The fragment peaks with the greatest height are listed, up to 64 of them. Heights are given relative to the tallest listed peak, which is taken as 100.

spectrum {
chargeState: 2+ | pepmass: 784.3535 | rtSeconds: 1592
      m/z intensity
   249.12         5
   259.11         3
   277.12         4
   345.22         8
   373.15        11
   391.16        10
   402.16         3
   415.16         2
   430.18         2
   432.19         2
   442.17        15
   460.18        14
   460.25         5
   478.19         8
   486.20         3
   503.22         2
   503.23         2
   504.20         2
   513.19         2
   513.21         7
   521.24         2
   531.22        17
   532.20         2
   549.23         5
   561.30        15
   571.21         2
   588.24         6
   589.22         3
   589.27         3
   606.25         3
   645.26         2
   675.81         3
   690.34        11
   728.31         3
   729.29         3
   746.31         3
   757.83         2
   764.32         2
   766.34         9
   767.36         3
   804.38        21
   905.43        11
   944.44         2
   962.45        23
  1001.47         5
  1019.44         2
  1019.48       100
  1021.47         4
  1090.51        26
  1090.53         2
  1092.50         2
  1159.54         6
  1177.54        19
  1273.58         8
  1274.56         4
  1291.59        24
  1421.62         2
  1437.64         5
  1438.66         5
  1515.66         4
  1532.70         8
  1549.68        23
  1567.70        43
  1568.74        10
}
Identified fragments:
345.22: y3
460.25: y4
561.30: y5
690.34: y6
804.38: y7
905.43: y8
962.45: y9
1019.48: y10
1090.51: y11
1177.54: y12
589.27: y12^2
1291.59: y13
1438.66: y14
277.12: b2
391.16: b3
478.19: b4
549.23: b5
606.25: b6
764.32: b8
944.44: y9-18
1001.47: y10-18
1159.54: y12-18
1273.58: y13-18
1274.56: y13-17
1421.62: y14-17
259.11: b2-18
373.15: b3-18
460.18: b4-18
531.22: b5-18
588.24: b6-18
589.22: b6-17
746.31: b8-18
249.12: a2
1567.70: parent
402.16: int GTNE
Peptide call: EFNSAGGTNETDGLR
Chance of being right: 0.99
Precursor mass error: +0.9 ppm; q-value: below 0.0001; Protein match: GEVED domain-containing protein (D1632_14010, A0A3M7L7G9); Location: 1428-1442; Organism: Chryseobacterium nematophagum; Order taken from the database: G13-R15

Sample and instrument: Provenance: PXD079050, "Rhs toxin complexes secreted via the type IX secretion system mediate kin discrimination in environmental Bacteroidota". Species of origin: Chryseobacterium nematophagum. Sample conditions: material: culture supernatant (secreted proteins); genotype: wild type; time: overnight culture; extract: TCA precipitation. The proteins underwent trypsin digestion. Mass spectrometer: timsTOF HT.